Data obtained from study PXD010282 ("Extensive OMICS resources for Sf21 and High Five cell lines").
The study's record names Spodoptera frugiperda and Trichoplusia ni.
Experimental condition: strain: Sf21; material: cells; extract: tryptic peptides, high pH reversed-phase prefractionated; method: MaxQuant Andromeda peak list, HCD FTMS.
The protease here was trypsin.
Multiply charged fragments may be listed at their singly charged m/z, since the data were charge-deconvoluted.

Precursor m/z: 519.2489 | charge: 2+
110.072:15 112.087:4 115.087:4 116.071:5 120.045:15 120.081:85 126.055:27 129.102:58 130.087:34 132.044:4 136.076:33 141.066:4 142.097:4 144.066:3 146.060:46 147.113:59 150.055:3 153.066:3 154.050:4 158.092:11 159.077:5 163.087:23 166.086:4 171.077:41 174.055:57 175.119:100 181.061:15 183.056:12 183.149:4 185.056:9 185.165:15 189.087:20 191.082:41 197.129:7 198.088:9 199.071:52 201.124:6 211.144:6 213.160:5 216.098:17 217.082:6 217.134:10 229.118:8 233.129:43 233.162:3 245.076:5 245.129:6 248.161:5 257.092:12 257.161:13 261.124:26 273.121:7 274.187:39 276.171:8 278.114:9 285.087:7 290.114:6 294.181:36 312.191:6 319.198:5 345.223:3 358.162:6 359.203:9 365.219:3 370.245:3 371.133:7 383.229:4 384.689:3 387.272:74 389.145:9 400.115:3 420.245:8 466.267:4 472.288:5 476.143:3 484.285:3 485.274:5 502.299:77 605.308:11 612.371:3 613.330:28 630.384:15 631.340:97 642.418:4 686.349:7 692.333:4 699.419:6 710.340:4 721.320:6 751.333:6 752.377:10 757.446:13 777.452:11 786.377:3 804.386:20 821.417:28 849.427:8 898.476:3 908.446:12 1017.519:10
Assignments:
m/z 112.09: imm(R-NH3)
m/z 158.09: y1-NH3
m/z 175.12: y1
m/z 189.09: a2
m/z 199.07: b2-H2O
m/z 217.08: b2
m/z 257.16: y2-NH3
m/z 274.19: y2
m/z 358.16: int. EDL
m/z 370.25: y3-NH3
m/z 387.27: y3
m/z 389.15: b3-H2O
m/z 484.29: y4-H2O
m/z 485.27: y4-NH3
m/z 502.30: y4
m/z 613.33: y5-H2O
m/z 631.34: y5
m/z 804.39: y6-NH3
m/z 821.42: y6
m/z 908.45: y7
Match: ESW(+3.99)EDLVR, 90%
Modified residues: oxidation to kynurenine on W3; Elemental formula: C44H68N12O17; Theoretical neutral mass: 1036.4825 Da; Error: +0.7 ppm; Explained intensity: 36%; Bond coverage: 7 of 7; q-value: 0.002; Measured neutral mass: 1036.483 Da